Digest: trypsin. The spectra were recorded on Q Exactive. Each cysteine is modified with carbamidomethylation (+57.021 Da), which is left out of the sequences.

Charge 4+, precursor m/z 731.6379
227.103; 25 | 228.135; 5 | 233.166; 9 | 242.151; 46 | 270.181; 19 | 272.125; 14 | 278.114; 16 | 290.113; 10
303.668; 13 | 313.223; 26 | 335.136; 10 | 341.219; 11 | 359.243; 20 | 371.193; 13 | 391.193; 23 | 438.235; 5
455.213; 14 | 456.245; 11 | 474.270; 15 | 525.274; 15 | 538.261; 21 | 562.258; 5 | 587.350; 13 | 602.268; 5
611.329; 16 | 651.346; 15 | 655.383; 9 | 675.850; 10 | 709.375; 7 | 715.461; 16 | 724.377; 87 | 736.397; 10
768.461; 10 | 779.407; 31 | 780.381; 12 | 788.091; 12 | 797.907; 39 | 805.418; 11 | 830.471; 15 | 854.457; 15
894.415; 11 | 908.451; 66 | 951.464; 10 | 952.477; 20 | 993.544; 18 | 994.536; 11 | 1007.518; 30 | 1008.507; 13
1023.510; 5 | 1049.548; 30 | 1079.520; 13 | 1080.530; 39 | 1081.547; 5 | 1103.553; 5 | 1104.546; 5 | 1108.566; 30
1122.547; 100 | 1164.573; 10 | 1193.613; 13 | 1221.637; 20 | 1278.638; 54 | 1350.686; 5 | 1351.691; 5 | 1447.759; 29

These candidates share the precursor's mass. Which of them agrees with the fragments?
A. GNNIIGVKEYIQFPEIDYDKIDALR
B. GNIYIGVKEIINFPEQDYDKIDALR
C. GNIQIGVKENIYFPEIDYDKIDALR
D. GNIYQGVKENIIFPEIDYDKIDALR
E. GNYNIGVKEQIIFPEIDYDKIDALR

E: GNYNIGVKEQIIFPEIDYDKIDALR. Matched b and y ions by option: 13 for A, 7 for B, 13 for C, 15 for D and 18 for E.

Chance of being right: 0.99
Ions assigned:
- 270.181: IGV internal
- 335.136: b3
- 359.243: y3
- 371.193: EQI internal
- 455.213: PEID internal
- 474.270: y4
- 562.258: b5
- 587.350: y5
- 602.268: b6-NH3
- 611.329: y10²⁺
- 675.850: y11²⁺
- 724.377: y12²⁺
- 788.091: y20³⁺
- 797.907: y13²⁺
- 830.471: y7
- 854.457: y14²⁺
- 993.544: y8
- 1103.553: b10
- 1104.546: b10+i
- 1108.566: y9
- 1221.637: y10
- 1350.686: y11
- 1351.691: y11+i
- 1447.759: y12